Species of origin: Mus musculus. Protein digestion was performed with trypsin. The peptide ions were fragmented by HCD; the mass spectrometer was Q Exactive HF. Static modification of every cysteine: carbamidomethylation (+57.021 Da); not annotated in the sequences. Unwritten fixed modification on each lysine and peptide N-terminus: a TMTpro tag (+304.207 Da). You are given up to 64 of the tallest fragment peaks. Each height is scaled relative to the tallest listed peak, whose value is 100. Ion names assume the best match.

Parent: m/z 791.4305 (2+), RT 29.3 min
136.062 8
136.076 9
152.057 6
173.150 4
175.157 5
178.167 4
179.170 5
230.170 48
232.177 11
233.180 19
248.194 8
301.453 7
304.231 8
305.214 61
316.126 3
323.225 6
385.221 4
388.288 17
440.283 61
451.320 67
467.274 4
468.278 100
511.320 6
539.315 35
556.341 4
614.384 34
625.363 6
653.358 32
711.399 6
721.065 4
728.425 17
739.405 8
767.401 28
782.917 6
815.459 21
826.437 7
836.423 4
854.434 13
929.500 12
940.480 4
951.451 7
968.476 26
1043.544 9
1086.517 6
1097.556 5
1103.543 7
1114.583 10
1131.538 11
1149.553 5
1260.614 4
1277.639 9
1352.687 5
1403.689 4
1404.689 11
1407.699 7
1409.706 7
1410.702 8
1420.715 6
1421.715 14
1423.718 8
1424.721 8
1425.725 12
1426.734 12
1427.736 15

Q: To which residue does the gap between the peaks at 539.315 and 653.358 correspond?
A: Here the gap is 114.043, a match for asparagine (N) with its residue mass of 114.043.

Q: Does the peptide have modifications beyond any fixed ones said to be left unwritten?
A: Nope.

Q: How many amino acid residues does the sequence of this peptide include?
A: The peptide is 8 residues long.

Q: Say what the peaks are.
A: 451.320: y1 | 614.384: y2 | 728.425: y3 | 815.459: y4 | 929.500: y5 | 1043.544: y6 | 1114.583: y7 | 468.278: b1 | 539.315: b2 | 653.358: b3 | 767.401: b4 | 854.434: b5 | 968.476: b6 | 1131.538: b7 | 711.399: y3-NH3 | 1097.556: y7-NH3 | 836.423: b5-H2O | 951.451: b6-NH3 | 440.283: a1 | 511.320: a2 | 625.363: a3 | 739.405: a4 | 826.437: a5 | 940.480: a6 | 1103.543: a7 | 782.917: p-NH3^2+ | 316.126: internal NNS | 136.076: Y immonium | 305.214: cleaved tag

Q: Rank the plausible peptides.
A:
1) YANNSNYK (99%)